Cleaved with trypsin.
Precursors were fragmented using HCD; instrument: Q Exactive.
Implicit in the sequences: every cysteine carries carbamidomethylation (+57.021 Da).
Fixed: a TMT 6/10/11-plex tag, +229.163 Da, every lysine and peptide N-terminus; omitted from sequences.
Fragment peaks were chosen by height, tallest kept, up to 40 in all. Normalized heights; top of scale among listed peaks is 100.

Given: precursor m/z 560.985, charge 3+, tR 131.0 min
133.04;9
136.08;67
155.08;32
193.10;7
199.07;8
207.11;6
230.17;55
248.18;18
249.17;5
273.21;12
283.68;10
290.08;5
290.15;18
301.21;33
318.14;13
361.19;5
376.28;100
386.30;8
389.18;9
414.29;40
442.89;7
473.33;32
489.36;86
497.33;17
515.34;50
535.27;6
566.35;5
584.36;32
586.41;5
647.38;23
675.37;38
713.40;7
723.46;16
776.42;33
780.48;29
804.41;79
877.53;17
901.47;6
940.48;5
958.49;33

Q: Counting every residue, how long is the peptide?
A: Number of residues: 11.

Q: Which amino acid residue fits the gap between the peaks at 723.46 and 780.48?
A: A gap of 57.02 fits glycine (G), residue mass 57.02.

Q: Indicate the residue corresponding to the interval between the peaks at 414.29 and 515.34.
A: For a gap of 101.05, the match is threonine (T), with residue mass 101.05.

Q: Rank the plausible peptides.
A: ALTCEPGYALK
Confidence: confident
Could also be: n/a

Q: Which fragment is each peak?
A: [(376.28, "y1+"), (489.36, "y2+"), (804.41, "b5+"), (136.08, "imm(Y)"), (230.17, "whole tag"), (515.34, "b3+"), (414.29, "b2+"), (675.37, "b4+"), (301.21, "b1+"), (776.42, "a5+"), (958.49, "b7+"), (155.08, "int(PG)"), (780.48, "y5+"), (647.38, "a4+"), (877.53, "y6+"), (497.33, "b3-H2O+"), (723.46, "y4+"), (318.14, "int(PGY)"), (273.21, "a1+"), (389.18, "int(PGYA)"), (133.04, "imm(C(cam))"), (386.30, "a2+"), (901.47, "b6+"), (940.48, "b7-H2O+"), (290.08, "int(CE)")]

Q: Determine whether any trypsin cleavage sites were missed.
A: The peptide contains none.